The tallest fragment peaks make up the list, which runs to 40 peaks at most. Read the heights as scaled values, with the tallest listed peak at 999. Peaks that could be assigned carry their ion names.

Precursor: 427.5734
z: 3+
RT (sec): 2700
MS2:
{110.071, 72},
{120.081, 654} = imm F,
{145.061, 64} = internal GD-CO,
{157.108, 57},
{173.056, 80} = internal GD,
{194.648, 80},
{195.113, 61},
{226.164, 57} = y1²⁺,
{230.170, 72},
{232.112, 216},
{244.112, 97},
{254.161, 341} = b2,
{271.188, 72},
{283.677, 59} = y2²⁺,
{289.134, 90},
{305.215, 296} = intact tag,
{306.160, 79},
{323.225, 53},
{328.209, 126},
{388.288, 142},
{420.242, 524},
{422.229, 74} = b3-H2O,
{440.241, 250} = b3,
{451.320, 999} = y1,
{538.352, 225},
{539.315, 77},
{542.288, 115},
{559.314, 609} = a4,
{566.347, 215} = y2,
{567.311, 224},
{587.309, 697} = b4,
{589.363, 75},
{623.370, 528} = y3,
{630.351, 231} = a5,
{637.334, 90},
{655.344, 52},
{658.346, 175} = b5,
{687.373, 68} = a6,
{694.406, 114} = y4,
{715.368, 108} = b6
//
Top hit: RPWFAGDK(+304.21) (99%)
PTMs: a TMTpro tag on K8
Calculated mass: 1279.6998 Da
Precursor error: -1.1 ppm

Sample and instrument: Origin (species): Rattus norvegicus. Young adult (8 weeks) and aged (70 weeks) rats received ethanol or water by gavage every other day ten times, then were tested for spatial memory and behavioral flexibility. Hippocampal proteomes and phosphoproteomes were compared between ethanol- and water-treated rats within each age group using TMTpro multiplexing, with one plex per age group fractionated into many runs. Sample details: material: hippocampus; time: young adult (8 weeks old at start); tmt mix: ethanol gavage and water gavage rats; fraction: 4. Proteins were proteolysed with trypsin. Instrument | Q Exactive HF.